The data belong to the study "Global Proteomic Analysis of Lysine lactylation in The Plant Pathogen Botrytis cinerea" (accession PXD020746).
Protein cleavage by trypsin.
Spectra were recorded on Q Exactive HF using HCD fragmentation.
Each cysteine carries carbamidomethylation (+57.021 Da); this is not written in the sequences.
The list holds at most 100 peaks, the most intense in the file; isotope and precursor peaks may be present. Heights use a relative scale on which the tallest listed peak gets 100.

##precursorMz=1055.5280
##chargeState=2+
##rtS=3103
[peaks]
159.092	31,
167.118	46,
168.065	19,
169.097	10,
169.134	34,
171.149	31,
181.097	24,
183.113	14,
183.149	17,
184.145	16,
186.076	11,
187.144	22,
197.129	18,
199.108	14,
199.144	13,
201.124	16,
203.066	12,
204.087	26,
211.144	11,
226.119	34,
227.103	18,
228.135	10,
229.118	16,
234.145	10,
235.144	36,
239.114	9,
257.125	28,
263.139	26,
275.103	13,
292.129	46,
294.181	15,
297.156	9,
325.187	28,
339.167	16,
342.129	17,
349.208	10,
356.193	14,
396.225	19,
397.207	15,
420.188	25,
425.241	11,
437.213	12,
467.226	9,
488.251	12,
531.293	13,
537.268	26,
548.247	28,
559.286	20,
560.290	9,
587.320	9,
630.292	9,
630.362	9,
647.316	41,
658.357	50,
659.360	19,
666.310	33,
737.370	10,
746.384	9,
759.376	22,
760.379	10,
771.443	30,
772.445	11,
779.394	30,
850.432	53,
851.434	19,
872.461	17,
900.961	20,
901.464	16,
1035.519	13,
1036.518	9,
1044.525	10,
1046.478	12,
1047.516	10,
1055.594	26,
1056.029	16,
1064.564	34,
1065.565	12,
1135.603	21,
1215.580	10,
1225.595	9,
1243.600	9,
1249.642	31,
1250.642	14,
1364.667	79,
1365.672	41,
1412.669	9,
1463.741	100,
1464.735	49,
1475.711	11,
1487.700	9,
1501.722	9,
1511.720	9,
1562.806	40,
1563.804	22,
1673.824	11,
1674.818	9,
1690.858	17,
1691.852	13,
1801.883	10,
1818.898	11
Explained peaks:
mz,ion
294.181,y2
537.268,y4
666.310,y5
779.394,y6
850.432,y7
1064.564,y8
1135.603,y9
1249.642,y10
1364.667,y11
1463.741,y12
1562.806,y13
1690.858,y14
292.129,b2
420.188,b3
548.247,b4
647.316,b5
746.384,b6
1801.883,y15-NH3
900.961,y15-H2O²⁺
275.103,b2-NH3
630.292,b5-NH3
1243.600,b10-NH3
356.193,int(QQV)
851.434,y7 isotope
901.464,y15-H2O²⁺ isotope
1065.565,y8 isotope
1250.642,y10 isotope
1365.672,y11 isotope
1464.735,y12 isotope
1563.804,y13 isotope
1691.852,y14 isotope
Best match: YQQQVVDNAK[+86.0368]ALENEFK - 90%
Chemical formula: C93H144N24O32
Error: +1.7 ppm
Matched intensity: 44%
Observed mass: 2109.041 Da